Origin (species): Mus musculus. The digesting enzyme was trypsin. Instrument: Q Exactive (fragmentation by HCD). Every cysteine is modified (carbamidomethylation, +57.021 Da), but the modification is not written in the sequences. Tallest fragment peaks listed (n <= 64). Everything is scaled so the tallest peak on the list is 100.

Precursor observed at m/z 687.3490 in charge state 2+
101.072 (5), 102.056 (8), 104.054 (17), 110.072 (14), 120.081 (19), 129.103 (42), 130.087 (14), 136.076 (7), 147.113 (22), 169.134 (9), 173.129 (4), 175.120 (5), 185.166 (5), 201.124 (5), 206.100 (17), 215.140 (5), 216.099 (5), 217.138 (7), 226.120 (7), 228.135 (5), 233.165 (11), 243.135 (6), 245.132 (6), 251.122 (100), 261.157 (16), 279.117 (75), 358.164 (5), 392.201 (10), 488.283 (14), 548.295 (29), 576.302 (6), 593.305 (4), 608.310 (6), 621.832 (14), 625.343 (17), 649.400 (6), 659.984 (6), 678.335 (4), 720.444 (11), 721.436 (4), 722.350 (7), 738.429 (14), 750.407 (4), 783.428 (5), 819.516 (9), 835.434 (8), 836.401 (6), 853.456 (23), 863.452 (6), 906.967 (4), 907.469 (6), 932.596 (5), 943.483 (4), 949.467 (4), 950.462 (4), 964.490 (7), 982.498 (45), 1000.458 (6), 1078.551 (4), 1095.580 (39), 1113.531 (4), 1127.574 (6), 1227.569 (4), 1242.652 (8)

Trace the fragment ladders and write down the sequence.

Precursor (2+) at m/z 687.3490: neutral mass 1372.683 Da.

y ladder, read from the C-terminal end, beginning with water plus a proton (19.018):
y1 147.113: +128.095 = K
y2 261.157: +114.044 = N
y4 488.283: +227.126 = possibly A + R, or L/I + N, or Q + V (order not shown)
y5 625.343: +137.060 = H
y6 738.429: +113.086 = L/I
y7 853.456: +115.027 = D
y8 982.498: +129.042 = E
y9 1095.580: +113.082 = L/I
y10 1242.652: +147.072 = F
Difference between MH+ and the last y ion: 131.04 = M

With a proton (1.007) as the starting point, the b ladder from the N-terminus reads:
b2 279.117: +278.110 = possibly D + Y, or F + M (order not shown)
b3 392.201: +113.084 = L/I
b 1000.458: +608.257 = an open gap
Delta mass, final b ion to full peptide (MH+ minus water): 355.22 = an open gap

Given the precursor mass, the b ion at 1000.458 and the y ion at 488.283 break bonds that are 114.04 apart: N
Given the precursor mass, the b ion at 1000.458 and the y ion at 261.157 break bonds that are 113.08 apart: L/I

matched_peptide = MFIEDLHNLNK; calculated_mass = 1372.681 Da. The steps do not tell L from I, so the letters chosen there are not shown by the ladders.

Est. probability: 99%
Assigned peaks:
imm E 102.056
imm M 104.054
imm H 110.072
imm F 120.081
y1-H2O+ 129.103
y1-NH3+ 130.087
y1+ 147.113
int IE-CO 215.140
int NL 228.135
int IE 243.135
a2+ 251.122
y2+ 261.157
b2+ 279.117
int IED 358.164
b3+ 392.201
y4+ 488.283
y9++ 548.295
y5-NH3+ 608.310
y10++ 621.832
y5+ 625.343
y6+ 738.429
y7+ 853.456
y8-H2O+ 964.490
y8+ 982.498
b8+ 1000.458
y9-NH3+ 1078.551
y9+ 1095.580
y10+ 1242.652
Likely co-fragmented peptide: KVQGGALEESQLVAGVAFKK/3 at m/z 687.06, with y6+ 649.400, y7+ 720.444, y8+ 819.516, y9+ 932.596, b11+ 1127.574